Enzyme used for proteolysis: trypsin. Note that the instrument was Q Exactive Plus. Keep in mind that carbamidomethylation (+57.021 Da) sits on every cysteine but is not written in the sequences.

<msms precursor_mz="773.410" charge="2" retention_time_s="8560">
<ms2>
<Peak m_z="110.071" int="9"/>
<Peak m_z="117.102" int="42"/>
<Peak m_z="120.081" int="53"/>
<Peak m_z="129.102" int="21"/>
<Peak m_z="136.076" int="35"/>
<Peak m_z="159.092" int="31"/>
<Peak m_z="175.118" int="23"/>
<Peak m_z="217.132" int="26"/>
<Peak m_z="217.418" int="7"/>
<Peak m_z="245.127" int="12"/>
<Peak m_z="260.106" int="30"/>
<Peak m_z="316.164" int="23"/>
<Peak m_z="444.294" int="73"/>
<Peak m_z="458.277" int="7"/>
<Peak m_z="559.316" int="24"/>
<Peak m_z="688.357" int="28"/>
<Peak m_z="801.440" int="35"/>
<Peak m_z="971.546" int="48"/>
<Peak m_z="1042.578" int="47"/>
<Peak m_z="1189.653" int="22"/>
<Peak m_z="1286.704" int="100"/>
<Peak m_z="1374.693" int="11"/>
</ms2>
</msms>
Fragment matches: y12 1286.704, y4 444.294, F immonium 120.081, y9 971.546, y10 1042.578, y7 801.440, b2 260.106, y6 688.357, int(PF-28) 217.132, y5 559.316, int(PFA) 316.164, y1 175.118, y11 1189.653, int(PF) 245.127
Sequence: VCPFAGILEN[+0.9840]GIVR
ID confidence: confident
Chemical formula: C69H112N18O20S; Monoisotopic mass: 1544.8021 Da; Explained intensity: 77%; Bonds covered: 9 of 13; Measured neutral mass: 1544.805 Da; Order not shown by the fragments: V1-C2, G6-I7, G11-V13